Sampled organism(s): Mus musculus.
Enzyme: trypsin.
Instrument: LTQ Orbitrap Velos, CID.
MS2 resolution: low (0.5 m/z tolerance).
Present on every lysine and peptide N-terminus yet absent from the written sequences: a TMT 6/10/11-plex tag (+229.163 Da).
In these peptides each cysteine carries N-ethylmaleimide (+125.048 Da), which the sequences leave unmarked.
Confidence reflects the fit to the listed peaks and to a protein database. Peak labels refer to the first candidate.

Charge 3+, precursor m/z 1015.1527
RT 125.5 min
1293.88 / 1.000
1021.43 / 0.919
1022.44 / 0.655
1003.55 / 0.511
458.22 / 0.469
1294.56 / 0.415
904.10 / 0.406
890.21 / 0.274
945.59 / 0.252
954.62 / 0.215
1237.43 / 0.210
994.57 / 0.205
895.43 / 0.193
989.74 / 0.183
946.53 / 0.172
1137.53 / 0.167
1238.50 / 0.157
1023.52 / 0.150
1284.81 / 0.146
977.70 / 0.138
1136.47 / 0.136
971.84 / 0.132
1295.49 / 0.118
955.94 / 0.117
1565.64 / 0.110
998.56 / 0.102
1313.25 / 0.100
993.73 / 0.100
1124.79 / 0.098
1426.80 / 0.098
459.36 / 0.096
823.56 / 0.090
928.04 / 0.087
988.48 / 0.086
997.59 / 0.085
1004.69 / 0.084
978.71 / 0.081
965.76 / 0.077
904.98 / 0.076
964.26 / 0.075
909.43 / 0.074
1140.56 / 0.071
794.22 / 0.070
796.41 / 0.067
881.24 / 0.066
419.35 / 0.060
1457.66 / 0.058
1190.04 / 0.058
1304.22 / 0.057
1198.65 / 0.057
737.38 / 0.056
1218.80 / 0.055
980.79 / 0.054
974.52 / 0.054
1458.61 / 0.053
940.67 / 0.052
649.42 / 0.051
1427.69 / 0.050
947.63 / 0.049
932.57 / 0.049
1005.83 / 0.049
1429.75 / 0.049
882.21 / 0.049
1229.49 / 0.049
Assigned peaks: 419.35 y3 +LMR, 649.42 y5 +TE, 796.41 y6 +F, 1021.43 y8 +PQ, 1136.47 y9 +D, 1237.43 y10 +T, 1457.66 y12 +GY, 1293.88 y21(2+), 458.22 b2 +LD, 964.26 b6, 737.38 b10(2+), 904.10 b13(2+) +LGY, 954.62 b14(2+) +T, 1124.79 b17(2+) +DPQ, 1313.25 b20(2+) +FTE, 945.59 b14-H2O(2+), 1304.22 b20-H2O(2+), 459.36 b2 13C, 1022.44 y8 13C, 1238.50 y10 13C, 1458.61 y12 13C
Leading candidate: LDWS(-18.01)HNFTNM(+15.99)LGYTDPQFTELMR (prob. 25%) or LDWSHNFT(-18.01)NM(+15.99)LGYTDPQFTELMR (prob. 10%)
The fragments leave the site open.